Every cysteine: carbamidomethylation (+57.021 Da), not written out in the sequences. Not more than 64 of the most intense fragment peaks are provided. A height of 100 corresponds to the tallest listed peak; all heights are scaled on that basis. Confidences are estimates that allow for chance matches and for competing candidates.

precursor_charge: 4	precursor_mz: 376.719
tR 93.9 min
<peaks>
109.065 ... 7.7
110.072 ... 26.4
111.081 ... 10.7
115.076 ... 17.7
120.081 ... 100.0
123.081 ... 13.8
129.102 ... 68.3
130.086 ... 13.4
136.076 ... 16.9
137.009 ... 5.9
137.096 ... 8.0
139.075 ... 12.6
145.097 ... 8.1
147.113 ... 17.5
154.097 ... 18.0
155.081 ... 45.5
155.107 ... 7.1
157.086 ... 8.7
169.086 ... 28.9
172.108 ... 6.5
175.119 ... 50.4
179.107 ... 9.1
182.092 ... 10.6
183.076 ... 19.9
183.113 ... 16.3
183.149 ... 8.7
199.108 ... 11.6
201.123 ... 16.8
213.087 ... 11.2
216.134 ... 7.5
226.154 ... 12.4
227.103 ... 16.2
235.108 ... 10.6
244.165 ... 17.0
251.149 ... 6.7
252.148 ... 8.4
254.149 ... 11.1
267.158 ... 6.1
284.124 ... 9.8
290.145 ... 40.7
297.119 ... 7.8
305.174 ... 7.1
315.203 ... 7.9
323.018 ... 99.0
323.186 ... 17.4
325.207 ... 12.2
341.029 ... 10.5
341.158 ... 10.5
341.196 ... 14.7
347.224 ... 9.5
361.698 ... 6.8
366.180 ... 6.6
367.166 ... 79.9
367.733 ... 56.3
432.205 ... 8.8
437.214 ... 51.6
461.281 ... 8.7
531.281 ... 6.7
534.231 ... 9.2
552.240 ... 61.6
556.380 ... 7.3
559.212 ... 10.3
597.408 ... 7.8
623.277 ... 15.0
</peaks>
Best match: VTAPDVDLHLKAPK (confidence 0.90)
Formula: C68H114N18O20; Calculated monoisotopic mass: 1502.8457 Da; Intensity explained: 19%; Neutral mass: 1502.847 Da; Residues the ladder does not order: V1-T2, A3-V6, D7-L8
Identified fragments:
ion	m/z
imm H	110.07
y1-H2O+	129.10
y1-NH3+	130.09
y1+	147.11
b2-H2O+	183.11
b2+	201.12
y2-H2O+	226.15
y2+	244.17
b3-H2O+	254.15
y3+	315.20
y6++	347.22
y8++	461.28
b10++	531.28
y5+	556.38

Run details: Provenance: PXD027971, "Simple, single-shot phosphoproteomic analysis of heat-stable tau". Organisms in this study: Macaca mulatta and Rattus norvegicus. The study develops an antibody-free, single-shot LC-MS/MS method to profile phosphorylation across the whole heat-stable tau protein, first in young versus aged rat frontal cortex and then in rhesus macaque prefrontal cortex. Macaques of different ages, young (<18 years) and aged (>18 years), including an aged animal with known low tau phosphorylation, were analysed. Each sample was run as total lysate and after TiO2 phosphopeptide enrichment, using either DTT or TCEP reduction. Sample details: material: dorsolateral prefrontal cortex; time: 28.6 years of age; age group: aged; extract: heat-stable fraction, total lysate (unenriched). Digestion: trypsin. Instrument = Q Exactive.